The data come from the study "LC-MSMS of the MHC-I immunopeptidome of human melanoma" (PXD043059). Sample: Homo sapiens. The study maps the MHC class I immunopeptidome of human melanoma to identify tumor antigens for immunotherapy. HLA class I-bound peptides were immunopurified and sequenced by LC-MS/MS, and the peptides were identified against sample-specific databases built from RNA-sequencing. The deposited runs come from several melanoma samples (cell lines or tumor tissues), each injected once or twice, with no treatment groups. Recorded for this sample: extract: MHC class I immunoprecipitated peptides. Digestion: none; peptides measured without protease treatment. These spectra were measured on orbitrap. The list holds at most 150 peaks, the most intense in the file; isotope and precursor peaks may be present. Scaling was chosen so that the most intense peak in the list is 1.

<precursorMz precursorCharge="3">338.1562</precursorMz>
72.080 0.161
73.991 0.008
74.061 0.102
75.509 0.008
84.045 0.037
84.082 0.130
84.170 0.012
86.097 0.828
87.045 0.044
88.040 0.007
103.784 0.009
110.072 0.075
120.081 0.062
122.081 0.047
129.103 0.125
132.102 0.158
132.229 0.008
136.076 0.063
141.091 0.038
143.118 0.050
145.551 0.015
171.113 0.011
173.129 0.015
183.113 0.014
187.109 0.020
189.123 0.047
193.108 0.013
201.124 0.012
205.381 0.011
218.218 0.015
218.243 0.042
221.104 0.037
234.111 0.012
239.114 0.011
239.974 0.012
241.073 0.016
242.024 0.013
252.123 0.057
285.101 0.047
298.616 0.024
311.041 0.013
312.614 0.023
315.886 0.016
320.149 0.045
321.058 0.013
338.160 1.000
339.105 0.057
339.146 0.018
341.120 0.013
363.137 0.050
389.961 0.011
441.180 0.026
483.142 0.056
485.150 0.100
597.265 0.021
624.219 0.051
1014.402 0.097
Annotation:
- y1, 132.102
- y2, 189.123
- b2, 285.101
- b5, 624.219
- b5 2+, 312.614
- b6 2+, 363.137
- b8 2+, 441.180
- y2-H2O, 171.113
- b2-CH4SO, 221.104
- TV-CO internal, 173.129
- TV-H2O internal, 183.113
- TV internal, 201.124
- HT internal, 239.114
- V immonium, 72.080
- T immonium, 74.061
- L/I immonium, 86.097
- D immonium, 88.040
- H immonium, 110.072
Leading candidate: M(+15.99)HSDHTVGL
Confidence: 0.98
Modifications: oxidation on M1
Formula: C41H65N13O15S
Monoisotopic mass: 1011.4444 Da
Mass error: +2.4 ppm
Backbone bonds with an ion: 5 of 8
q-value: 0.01
Source protein: 5' exonuclease Apollo (DCLRE1B, Q9H816)
Position in protein: 32-40
Protein's organism: Homo sapiens
Precursor neutral mass: 1011.447 Da
Stretches of unproven order: M1-H2, S3-H5